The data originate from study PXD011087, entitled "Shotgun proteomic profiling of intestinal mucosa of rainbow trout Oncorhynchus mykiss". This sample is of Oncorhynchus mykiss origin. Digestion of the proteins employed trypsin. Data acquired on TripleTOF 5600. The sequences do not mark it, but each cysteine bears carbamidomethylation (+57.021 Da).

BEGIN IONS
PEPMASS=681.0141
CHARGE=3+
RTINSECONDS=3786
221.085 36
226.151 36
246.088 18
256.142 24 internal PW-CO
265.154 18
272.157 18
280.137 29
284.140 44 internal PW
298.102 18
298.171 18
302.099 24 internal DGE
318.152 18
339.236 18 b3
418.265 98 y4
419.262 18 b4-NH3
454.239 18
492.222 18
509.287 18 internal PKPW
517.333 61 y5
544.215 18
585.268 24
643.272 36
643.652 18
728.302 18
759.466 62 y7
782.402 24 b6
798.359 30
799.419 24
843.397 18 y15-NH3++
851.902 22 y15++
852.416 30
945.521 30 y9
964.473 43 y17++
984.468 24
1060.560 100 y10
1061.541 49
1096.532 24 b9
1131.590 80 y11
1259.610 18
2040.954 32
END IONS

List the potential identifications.
LPKPWCQADGEELVSLAK
Confidence in the match: confident, 99%

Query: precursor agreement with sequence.
The calculated m/z is 681.0189, so the error is -7.1 ppm.

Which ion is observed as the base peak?
The m/z 1060.560 peak is y10, meaning the last 10 residues (DGEELVSLAK), charge 1+.